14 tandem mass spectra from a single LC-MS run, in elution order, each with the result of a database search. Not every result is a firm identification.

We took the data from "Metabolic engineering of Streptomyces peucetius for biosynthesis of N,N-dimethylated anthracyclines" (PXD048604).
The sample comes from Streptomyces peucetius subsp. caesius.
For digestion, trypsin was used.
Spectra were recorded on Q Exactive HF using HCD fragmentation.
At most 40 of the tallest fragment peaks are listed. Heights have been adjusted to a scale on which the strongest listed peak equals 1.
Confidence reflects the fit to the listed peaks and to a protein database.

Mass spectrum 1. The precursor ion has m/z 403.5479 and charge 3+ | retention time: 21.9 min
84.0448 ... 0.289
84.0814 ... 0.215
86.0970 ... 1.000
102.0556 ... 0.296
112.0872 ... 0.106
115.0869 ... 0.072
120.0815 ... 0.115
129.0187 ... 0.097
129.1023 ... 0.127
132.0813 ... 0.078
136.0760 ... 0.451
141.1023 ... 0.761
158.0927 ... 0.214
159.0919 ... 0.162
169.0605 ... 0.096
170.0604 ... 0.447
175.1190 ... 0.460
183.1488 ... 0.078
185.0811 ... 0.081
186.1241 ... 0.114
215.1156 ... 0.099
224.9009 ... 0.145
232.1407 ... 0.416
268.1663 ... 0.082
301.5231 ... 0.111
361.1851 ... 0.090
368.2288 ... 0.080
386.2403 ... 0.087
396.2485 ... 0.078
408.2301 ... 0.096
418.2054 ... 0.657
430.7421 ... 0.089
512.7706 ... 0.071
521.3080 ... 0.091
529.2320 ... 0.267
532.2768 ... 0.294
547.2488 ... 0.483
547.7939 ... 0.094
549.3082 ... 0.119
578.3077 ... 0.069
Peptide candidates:
* (cam)-KVTYIEGEGR (fair)
* K(cam)VTYIEGEGR (speculative)
Protein match: Dihydrolipoyl dehydrogenase (lpdA, A0ABY6I409)
Taxon: Streptomyces peucetius
Explained peaks, assuming the first: 175.1190 is y1, 232.1407 is y2, 361.1851 is y3, 418.2054 is y4, 547.2488 is y5, 186.1241 is b1, 386.2403 is b3, 549.3082 is b4, 158.0927 is y1-NH3, 215.1156 is y2-NH3, 529.2320 is y5-H2O, 268.1663 is b2-NH3, 368.2288 is b3-H2O, 532.2768 is b4-NH3, 521.3080 is a4, 84.0448 is imm E-H2O, 84.0814 is imm K-NH3, 86.0970 is imm L/I, 102.0556 is imm E, 112.0872 is imm R-NH3, 136.0760 is imm Y

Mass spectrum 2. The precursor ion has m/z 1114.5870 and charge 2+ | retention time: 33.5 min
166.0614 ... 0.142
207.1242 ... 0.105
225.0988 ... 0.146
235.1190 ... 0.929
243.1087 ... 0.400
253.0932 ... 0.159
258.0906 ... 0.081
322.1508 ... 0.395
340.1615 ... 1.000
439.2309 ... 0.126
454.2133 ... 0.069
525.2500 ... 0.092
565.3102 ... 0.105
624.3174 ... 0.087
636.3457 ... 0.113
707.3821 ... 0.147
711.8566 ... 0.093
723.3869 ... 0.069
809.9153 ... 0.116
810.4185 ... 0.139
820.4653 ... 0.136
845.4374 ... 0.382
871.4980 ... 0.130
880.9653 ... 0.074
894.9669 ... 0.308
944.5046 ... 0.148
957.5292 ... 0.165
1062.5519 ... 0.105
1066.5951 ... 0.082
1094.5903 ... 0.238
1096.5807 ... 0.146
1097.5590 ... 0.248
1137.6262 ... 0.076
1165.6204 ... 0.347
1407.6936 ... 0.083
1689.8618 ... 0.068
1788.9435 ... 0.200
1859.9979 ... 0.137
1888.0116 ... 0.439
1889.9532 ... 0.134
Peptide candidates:
* IGSVAHAALHHAPC(cam)PVAVVPHS via the M+1 peak (firm)
PTMs: carbamidomethylation on C14
Molecular formula: C99H155N31O26S
Backbone bonds with an ion: 13 of 21
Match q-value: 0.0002
Explained peaks: 243.1087 is y2, 340.1615 is y3, 439.2309 is y4, 1062.5519 is y10, 1407.6936 is y13, 565.3102 is b6, 636.3457 is b7, 707.3821 is b8, 820.4653 is b9, 957.5292 is b10, 1094.5903 is b11, 1165.6204 is b12, 711.8566 is b14(2+), 809.9153 is b16(2+), 1689.8618 is b17, 845.4374 is b17(2+), 1788.9435 is b18, 894.9669 is b18(2+), 1888.0116 is b19, 944.5046 is b19(2+), 225.0988 is y2-H2O, 322.1508 is y3-H2O, 1066.5951 is a11, 1137.6262 is a12, 1859.9979 is a19, 207.1242 is internal PH-CO, 235.1190 is internal PH, 258.0906 is internal PC(cam), 454.2133 is internal PC(cam)PV, 525.2500 is internal PC(cam)PVA, 624.3174 is internal PC(cam)PVAV, 810.4185 is b16(2+) M+1

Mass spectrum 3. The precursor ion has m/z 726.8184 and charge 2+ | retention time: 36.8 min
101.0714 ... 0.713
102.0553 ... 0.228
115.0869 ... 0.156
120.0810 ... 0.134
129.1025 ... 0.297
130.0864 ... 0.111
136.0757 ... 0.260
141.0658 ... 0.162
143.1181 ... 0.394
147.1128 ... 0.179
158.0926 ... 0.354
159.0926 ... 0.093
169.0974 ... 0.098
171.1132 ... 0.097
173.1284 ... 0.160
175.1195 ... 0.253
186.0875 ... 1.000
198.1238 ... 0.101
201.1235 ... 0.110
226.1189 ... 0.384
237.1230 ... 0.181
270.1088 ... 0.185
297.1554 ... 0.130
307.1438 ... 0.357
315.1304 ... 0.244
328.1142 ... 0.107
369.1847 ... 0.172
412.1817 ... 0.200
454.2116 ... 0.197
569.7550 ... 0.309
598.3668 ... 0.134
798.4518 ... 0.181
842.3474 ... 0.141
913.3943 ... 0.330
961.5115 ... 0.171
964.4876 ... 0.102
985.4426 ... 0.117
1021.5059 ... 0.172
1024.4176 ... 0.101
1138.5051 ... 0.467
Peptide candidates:
* (cam)-AGEPQADC(cam)LFC(cam)K (fair)
Explained peaks: 147.1128 is y1, 307.1438 is y2, 454.2116 is y3, 842.3474 is y6, 913.3943 is y7, 1138.5051 is y9, 569.7550 is y9(2+), 186.0875 is b2, 315.1304 is b3, 412.1817 is b4, 129.1025 is y1-H2O, 130.0864 is y1-NH3, 1024.4176 is y8-NH3, 101.0714 is a1, 158.0926 is a2, 198.1238 is internal PQ-CO, 226.1189 is internal PQ, 297.1554 is internal PQA, 102.0553 is imm E, 120.0810 is imm F

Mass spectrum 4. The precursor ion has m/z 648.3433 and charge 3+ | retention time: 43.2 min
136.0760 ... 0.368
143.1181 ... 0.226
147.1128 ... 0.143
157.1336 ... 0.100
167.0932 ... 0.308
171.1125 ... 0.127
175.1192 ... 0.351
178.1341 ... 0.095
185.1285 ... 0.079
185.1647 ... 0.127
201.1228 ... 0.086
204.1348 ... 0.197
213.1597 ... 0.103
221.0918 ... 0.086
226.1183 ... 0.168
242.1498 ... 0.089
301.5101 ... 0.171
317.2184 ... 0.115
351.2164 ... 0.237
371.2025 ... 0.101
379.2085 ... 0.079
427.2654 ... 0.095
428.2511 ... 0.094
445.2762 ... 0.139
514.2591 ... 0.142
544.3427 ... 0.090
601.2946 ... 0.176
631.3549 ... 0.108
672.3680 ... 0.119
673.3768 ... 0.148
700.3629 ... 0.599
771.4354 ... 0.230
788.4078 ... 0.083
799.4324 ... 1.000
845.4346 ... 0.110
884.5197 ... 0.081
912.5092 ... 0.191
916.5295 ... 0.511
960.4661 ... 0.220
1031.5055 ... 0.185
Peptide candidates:
* ERIDSVVLAN(deam)GDEVQIGK (good)
PTMs: deamidation on N10
Molecular formula: C82H139N23O31
Backbone bonds with an ion: 14 of 17
Protein match: FHA domain-containing protein (OGH68_05580, A0ABY6IL14)
Taxon: Streptomyces peucetius
Explained peaks: 147.1128 is y1, 204.1348 is y2, 317.2184 is y3, 445.2762 is y4, 544.3427 is y5, 673.3768 is y6, 788.4078 is y7, 845.4346 is y8, 960.4661 is y9, 1031.5055 is y10, 514.2591 is b4, 601.2946 is b5, 700.3629 is b6, 799.4324 is b7, 912.5092 is b8, 427.2654 is y4-H2O, 428.2511 is y4-NH3, 672.3680 is a6, 771.4354 is a7, 884.5197 is a8, 143.1181 is internal IG-CO, 157.1336 is internal LA-CO, 171.1125 is internal IG, 185.1285 is internal LA, 185.1647 is internal VL-CO, 213.1597 is internal VL, 242.1498 is internal QI

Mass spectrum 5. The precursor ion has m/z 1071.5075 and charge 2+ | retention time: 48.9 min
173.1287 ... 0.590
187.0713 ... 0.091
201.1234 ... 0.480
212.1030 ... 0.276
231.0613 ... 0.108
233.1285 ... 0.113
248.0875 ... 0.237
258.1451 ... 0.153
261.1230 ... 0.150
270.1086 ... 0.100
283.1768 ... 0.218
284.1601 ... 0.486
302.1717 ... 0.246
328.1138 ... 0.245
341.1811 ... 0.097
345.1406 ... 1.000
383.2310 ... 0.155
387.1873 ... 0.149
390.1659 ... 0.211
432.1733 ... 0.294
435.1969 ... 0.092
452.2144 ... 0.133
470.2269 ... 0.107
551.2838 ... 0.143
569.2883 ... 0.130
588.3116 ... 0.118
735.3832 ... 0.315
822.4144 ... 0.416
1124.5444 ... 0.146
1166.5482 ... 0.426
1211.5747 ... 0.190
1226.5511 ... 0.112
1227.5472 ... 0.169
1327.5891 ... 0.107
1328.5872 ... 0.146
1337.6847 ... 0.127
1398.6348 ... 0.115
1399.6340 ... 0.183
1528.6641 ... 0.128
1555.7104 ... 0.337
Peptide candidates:
* TVTVGEPYEPGKFSAFSPND (good)
PTMs: none
Molecular formula: C97H140N22O33
Backbone bonds with an ion: 7 of 19
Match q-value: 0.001
Explained peaks: 248.0875 is y2, 345.1406 is y3, 432.1733 is y4, 1166.5482 is y11, 1555.7104 is y14, 201.1234 is b2, 302.1717 is b3, 231.0613 is y2-NH3, 328.1138 is y3-NH3, 284.1601 is b3-H2O, 383.2310 is b4-H2O, 569.2883 is b6-H2O, 173.1287 is a2, 187.0713 is internal GE, 212.1030 is internal PN, 233.1285 is internal PY-CO, 258.1451 is internal TVG, 261.1230 is internal PY, 283.1768 is internal PGK, 387.1873 is internal TVGE, 390.1659 is internal EPY, 588.3116 is internal PGKFSA

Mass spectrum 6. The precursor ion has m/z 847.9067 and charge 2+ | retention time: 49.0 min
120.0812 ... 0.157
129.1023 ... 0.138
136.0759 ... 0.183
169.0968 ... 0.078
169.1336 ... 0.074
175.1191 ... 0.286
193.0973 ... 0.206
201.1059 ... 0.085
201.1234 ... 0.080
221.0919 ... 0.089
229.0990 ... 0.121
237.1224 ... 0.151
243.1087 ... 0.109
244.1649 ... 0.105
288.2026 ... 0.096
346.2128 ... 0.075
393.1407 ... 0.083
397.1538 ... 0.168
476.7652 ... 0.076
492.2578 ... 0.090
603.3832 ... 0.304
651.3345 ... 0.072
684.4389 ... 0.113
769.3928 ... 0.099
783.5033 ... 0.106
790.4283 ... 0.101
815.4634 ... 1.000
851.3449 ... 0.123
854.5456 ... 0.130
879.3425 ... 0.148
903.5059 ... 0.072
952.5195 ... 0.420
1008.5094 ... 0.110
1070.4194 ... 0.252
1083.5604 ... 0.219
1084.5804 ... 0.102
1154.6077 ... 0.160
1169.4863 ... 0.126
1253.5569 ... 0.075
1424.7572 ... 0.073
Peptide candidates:
* GYGDFAMHPDLTTLR via the M+1 peak (firm)
PTMs: none
Molecular formula: C75H112N20O23S
Backbone bonds with an ion: 9 of 14
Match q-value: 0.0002
Protein match: Glutamine synthetase family protein (OGH68_06730, A0ABY6I2R4)
Taxon: Streptomyces peucetius
Explained peaks: 175.1191 is y1, 288.2026 is y2, 603.3832 is y5, 815.4634 is y7, 952.5195 is y8, 476.7652 is y8(2+), 1083.5604 is y9, 1154.6077 is y10, 651.3345 is y11(2+), 221.0919 is b2, 393.1407 is b4, 879.3425 is b8, 193.0973 is a2, 851.3449 is a8, 120.0812 is imm F, 136.0759 is imm Y

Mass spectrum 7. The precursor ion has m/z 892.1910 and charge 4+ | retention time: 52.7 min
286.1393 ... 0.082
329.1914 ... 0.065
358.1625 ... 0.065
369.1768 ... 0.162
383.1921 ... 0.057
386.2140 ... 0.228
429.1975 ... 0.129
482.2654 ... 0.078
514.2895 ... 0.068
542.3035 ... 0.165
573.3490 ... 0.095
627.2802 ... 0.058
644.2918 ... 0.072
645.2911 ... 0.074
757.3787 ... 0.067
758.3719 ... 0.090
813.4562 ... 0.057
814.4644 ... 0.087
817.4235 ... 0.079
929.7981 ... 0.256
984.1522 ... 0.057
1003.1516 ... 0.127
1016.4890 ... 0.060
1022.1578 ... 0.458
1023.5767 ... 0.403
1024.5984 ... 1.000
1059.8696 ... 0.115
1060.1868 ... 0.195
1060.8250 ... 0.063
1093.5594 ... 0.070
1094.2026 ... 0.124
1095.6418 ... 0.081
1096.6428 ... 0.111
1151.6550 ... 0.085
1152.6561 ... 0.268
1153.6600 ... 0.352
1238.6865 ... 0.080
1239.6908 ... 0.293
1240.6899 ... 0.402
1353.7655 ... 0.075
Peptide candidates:
* GVETLGGYPVVVRPSFTMGGAGSGFAHDEDELRR via the M+2 peak (tentative)
Explained peaks: 573.3490 is y4, 817.4235 is y6, 929.7981 is y26(3+), 984.1522 is y27(3+), 1003.1516 is y28(3+), 1022.1578 is y29(3+), 1059.8696 is y30(3+), 1093.5594 is y31(3+), 286.1393 is b3, 369.1768 is b4-H2O, 482.2654 is b5-H2O, 358.1625 is internal DEL

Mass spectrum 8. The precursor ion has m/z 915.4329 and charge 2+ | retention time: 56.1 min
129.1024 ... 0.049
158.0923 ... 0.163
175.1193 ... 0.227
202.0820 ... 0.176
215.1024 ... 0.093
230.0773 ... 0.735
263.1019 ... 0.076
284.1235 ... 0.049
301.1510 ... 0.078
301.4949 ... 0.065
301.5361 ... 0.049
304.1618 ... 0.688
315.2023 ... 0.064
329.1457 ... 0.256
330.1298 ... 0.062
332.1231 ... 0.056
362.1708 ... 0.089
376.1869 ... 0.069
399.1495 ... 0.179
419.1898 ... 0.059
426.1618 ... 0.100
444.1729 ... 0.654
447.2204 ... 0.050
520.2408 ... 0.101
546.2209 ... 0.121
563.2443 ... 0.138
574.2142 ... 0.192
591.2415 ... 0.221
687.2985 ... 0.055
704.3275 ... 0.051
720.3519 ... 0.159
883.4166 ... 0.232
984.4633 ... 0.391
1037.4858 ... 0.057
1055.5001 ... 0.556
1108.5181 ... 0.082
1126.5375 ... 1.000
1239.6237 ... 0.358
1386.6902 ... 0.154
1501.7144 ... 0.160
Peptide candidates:
* (cam)-GDVDFIAATYSITDER (tentative)
* GD(cam)VDFIAATYSITDER (speculative)
Explained peaks, assuming the first: 175.1193 is y1, 304.1618 is y2, 419.1898 is y3, 520.2408 is y4, 720.3519 is y6, 883.4166 is y7, 984.4633 is y8, 1055.5001 is y9, 1126.5375 is y10, 1239.6237 is y11, 1386.6902 is y12, 1501.7144 is y13, 230.0773 is b2, 329.1457 is b3, 444.1729 is b4, 591.2415 is b5, 704.3275 is b6, 158.0923 is y1-NH3, 1037.4858 is y9-H2O, 1108.5181 is y10-H2O, 426.1618 is b4-H2O, 202.0820 is a2, 301.1510 is a3, 563.2443 is a5, 215.1024 is internal DV, 263.1019 is internal DF, 330.1298 is internal DVD, 362.1708 is internal VDF, 376.1869 is internal DFI

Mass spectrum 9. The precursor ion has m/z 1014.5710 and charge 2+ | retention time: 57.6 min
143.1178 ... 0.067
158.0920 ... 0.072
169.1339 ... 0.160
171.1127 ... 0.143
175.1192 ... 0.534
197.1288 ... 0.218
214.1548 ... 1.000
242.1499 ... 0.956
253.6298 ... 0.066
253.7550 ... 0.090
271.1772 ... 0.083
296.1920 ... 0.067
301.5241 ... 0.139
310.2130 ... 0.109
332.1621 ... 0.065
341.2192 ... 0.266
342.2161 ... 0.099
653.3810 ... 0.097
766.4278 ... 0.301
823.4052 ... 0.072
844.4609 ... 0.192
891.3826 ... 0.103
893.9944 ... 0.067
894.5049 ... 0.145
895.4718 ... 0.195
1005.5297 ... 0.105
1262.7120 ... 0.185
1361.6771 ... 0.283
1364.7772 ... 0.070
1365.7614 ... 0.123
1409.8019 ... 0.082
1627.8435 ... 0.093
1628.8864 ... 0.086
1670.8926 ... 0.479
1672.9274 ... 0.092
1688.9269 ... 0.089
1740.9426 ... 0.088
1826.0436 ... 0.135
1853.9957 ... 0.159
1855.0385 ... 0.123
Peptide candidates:
* (cam)-AIVPVLPTREEFPYAIR (speculative)
Explained peaks: 175.1192 is y1, 766.4278 is y6, 895.4718 is y7, 844.4609 is y14(2+), 893.9944 is y15(2+), 242.1499 is b2, 341.2192 is b3, 1262.7120 is b11, 1409.8019 is b12, 1740.9426 is b15, 1853.9957 is b16, 158.0920 is y1-NH3, 271.1772 is y2-NH3, 342.2161 is y3-NH3, 1361.6771 is y11-NH3, 1670.8926 is y14-NH3, 214.1548 is a2, 169.1339 is internal VP-CO, 197.1288 is internal VP, 310.2130 is internal IVP, 332.1621 is internal PYA

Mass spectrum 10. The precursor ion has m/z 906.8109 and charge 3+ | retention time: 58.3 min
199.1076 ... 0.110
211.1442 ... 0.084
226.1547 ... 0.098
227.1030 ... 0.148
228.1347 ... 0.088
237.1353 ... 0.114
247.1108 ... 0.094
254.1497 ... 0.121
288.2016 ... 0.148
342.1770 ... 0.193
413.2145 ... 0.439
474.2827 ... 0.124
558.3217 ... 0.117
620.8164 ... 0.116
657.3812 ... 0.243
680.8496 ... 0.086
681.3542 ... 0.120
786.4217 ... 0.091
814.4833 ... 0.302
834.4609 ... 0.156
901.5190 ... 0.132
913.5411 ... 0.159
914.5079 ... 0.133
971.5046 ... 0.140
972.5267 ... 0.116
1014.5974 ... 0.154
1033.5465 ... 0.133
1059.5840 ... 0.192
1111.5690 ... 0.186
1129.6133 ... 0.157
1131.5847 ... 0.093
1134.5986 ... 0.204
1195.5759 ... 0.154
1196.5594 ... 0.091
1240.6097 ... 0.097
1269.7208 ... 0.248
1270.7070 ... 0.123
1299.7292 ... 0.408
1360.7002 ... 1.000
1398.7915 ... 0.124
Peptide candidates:
* VHHALVEQGWTVPETQANFVWLR via the M+1 peak (firm)
PTMs: none
Molecular formula: C126H185N35O33
Backbone bonds with an ion: 11 of 22
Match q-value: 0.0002
Explained peaks: 288.2016 is y2, 474.2827 is y3, 834.4609 is y6, 1033.5465 is y8, 1134.5986 is y9, 1360.7002 is y11, 680.8496 is y11(2+), 237.1353 is b2, 558.3217 is b5, 657.3812 is b6, 786.4217 is b7, 971.5046 is b9, 1240.6097 is b11-H2O, 620.8164 is b11-H2O(2+), 681.3542 is y11(2+) M+1

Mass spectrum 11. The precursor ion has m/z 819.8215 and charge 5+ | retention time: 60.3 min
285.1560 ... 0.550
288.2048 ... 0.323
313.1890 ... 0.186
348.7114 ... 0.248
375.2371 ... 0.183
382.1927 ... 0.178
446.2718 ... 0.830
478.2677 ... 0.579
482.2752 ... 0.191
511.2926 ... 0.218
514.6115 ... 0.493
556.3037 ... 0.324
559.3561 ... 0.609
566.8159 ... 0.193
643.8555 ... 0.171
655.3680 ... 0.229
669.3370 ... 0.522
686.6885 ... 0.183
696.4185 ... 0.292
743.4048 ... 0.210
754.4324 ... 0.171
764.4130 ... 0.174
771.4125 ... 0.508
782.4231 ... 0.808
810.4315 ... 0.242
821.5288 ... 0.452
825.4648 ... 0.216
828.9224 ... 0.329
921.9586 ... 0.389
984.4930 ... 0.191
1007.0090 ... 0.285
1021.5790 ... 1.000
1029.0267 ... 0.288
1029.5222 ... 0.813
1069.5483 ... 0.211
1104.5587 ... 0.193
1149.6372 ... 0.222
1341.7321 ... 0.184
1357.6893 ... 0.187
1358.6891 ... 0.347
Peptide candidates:
* LSSLMHLPVTYVWTHDSIGLGEDGPTHQPVEHLASLR via the M+2 peak (good)
* LSALM(ox)HLPVTYVWTHDSIGLGEDGPTHQPVEHLASLR via the M+2 peak (speculative)
PTMs: none
Molecular formula: C183H282N50O55S
Backbone bonds with an ion: 19 of 36
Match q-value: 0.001
Explained peaks, assuming the first: 288.2048 is y2, 375.2371 is y3, 446.2718 is y4, 559.3561 is y5, 696.4185 is y6, 348.7114 is y6(2+), 825.4648 is y7, 1021.5790 is y9, 511.2926 is y9(2+), 1149.6372 is y10, 643.8555 is y11(2+), 771.4125 is y14(2+), 514.6115 is y14(3+), 828.9224 is y15(2+), 921.9586 is y17(2+), 1007.0090 is y19(2+), 1104.5587 is y30(3+), 669.3370 is b6, 782.4231 is b7, 1341.7321 is b12, 764.4130 is b13(2+), 984.4930 is b17(2+), 1069.5483 is b19(2+), 566.8159 is y10-NH3(2+), 754.4324 is a7, 382.1927 is internal LMH

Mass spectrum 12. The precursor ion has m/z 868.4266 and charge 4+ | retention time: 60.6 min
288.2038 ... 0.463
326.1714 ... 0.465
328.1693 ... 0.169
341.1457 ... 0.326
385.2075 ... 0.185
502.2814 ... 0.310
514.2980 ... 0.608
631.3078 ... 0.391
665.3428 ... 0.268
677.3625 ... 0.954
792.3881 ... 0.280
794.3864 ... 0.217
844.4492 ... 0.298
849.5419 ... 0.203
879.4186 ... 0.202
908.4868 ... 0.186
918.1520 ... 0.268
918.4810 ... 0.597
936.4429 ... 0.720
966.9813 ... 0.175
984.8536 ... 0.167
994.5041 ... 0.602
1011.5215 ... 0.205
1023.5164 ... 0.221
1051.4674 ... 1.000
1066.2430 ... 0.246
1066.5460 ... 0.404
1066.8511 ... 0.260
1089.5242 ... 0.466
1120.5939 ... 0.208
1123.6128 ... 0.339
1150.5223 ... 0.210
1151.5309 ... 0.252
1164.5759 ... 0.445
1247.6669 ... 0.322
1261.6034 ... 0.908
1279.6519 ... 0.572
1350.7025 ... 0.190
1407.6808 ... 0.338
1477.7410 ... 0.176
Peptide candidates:
* GATEPLGGYKDPKPMVFSGLYPLDGSDYPELR via the M+1 peak (good)
PTMs: none
Molecular formula: C158H237N37O49S
Backbone bonds with an ion: 11 of 31
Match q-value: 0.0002
Explained peaks: 288.2038 is y2, 514.2980 is y4, 677.3625 is y5, 792.3881 is y6, 879.4186 is y7, 936.4429 is y8, 1051.4674 is y9, 1261.6034 is y11, 631.3078 is y11(2+), 1089.5242 is b11, 966.9813 is b19(2+), 1023.5164 is b20(2+), 341.1457 is b4-H2O, 326.1714 is internal PLD, 328.1693 is internal PMV

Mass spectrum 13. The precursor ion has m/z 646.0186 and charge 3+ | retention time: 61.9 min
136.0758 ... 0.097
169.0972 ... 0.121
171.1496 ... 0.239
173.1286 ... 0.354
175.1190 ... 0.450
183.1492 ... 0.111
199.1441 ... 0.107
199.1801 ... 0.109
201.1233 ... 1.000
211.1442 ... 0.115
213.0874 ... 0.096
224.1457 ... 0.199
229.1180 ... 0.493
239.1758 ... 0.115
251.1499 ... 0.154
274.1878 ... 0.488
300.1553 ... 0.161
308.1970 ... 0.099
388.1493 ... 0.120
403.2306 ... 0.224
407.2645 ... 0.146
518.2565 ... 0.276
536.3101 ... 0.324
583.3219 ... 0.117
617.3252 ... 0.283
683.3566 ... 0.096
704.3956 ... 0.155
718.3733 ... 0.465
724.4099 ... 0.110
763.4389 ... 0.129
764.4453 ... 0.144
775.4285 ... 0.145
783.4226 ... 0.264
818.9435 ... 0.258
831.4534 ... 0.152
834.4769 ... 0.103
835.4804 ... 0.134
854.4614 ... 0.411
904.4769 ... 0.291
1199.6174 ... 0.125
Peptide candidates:
* SLPPLVEPAAELTVDEVR via the M+1 peak (good)
PTMs: none
Molecular formula: C86H143N21O29
Backbone bonds with an ion: 9 of 17
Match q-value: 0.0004
Protein match: Adenylyltransferase/sulfurtransferase MoeZ (moeZ, A0ABY6IB72)
Taxon: Streptomyces peucetius
Explained peaks: 175.1190 is y1, 274.1878 is y2, 403.2306 is y3, 518.2565 is y4, 617.3252 is y5, 718.3733 is y6, 831.4534 is y7, 1199.6174 is y11, 201.1233 is b2, 173.1286 is a2, 169.0972 is internal PA, 183.1492 is internal LP-CO, 211.1442 is internal LP, 229.1180 is internal VE, 308.1970 is internal LPP, 407.2645 is internal PPLV, 536.3101 is internal PPLVE

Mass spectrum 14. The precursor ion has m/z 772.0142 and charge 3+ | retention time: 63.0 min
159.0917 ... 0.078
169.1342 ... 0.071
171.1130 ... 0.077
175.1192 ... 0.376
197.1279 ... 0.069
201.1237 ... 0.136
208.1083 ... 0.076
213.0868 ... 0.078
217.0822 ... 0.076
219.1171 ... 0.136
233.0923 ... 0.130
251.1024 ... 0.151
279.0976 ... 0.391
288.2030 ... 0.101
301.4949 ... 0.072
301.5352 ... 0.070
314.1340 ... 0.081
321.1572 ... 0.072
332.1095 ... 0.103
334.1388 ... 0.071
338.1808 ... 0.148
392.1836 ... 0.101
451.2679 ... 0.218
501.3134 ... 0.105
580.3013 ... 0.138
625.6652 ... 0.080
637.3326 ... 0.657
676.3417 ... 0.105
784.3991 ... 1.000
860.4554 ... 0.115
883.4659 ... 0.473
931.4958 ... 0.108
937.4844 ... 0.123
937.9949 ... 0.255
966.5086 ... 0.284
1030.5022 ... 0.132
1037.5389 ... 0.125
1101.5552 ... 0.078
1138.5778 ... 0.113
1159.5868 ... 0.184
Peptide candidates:
* YDLSEDASTETAM(ox)VFGELYR via the M+1 peak (firm)
PTMs: oxidation on M13
Molecular formula: C100H149N23O38S
Backbone bonds with an ion: 11 of 19
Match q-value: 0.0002
Explained peaks: 175.1192 is y1, 338.1808 is y2, 451.2679 is y3, 580.3013 is y4, 637.3326 is y5, 784.3991 is y6, 883.4659 is y7, 1030.5022 is y8, 1101.5552 is y9, 279.0976 is b2, 392.1836 is b3, 321.1572 is y2-NH3, 966.5086 is y8-CH4SO, 1037.5389 is y9-CH4SO, 251.1024 is a2, 201.1237 is internal LS, 217.0822 is internal SE, 332.1095 is internal SED, 334.1388 is internal FGE